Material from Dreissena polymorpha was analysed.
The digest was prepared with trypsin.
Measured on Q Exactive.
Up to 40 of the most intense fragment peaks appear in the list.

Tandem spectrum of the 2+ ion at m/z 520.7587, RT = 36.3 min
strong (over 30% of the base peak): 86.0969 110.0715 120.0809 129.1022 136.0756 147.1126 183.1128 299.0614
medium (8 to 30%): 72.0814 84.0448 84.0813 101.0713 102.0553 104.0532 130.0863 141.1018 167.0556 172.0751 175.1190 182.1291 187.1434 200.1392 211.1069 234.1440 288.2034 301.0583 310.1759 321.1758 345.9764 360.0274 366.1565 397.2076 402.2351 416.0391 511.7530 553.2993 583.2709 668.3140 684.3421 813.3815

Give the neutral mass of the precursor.
(m/z − 1.00728) × 2 = 1039.503 Da.

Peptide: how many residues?
9 residues long.

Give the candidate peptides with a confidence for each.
{"QVEMGVSYK": 0.99}

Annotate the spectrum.
72.0814  V immonium
84.0448  E-H2O immonium
84.0813  K-NH3 immonium
101.0713  a1
102.0553  E immonium
104.0532  M immonium
129.1022  y1-H2O
130.0863  y1-NH3
136.0756  Y immonium
147.1126  y1
200.1392  a2
211.1069  b2-NH3
310.1759  y2
397.2076  y3
511.7530  precursor-H2O^2+
553.2993  y5
684.3421  y6
813.3815  y7

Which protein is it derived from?
CUB domain-containing protein (DPMN_118150, A0A9D4GML3), residues 232 to 240.